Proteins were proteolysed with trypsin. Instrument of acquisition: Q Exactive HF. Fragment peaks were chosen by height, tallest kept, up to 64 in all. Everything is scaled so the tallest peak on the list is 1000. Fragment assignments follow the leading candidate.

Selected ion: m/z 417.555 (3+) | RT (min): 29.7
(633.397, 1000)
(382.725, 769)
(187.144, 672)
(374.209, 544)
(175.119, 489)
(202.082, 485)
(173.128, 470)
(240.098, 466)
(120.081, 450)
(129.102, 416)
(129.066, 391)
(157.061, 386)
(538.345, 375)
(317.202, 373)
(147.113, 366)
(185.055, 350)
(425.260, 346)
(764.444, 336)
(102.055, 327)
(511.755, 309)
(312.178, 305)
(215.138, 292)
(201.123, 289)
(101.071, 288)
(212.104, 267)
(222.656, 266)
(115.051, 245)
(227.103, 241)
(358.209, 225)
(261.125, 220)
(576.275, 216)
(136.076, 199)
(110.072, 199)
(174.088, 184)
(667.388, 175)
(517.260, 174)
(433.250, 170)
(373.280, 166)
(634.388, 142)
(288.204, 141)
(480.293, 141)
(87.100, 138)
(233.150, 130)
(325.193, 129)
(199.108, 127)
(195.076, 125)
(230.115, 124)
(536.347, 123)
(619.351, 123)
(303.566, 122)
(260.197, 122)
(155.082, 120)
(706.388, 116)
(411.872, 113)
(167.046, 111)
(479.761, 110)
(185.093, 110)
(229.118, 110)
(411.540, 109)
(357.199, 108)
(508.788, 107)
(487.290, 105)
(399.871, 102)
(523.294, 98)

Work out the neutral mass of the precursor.
First m/z − 1.00728, then × 3: 1249.643 Da.

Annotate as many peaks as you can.
y1+ +R (175.119), y2+ +H (312.178), y3+ +L (425.260), y4+ +L (538.345), y5+ +E (667.388), y6+ +P (764.444), y6++ (382.725), y7++ +T (433.250), y5-H2O++ (325.193), y6-NH3++ (374.209), b2-H2O+ (240.098), a1+ (102.055), a2+ (230.115), imm. Q (101.071), imm. H (110.072)

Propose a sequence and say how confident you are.
EQQTPELLHR - 0.99

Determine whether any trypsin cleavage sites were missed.
Missed sites: 0.

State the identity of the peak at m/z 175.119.
m/z 175.119 represents y1+, namely the last residue (R), charge 1+.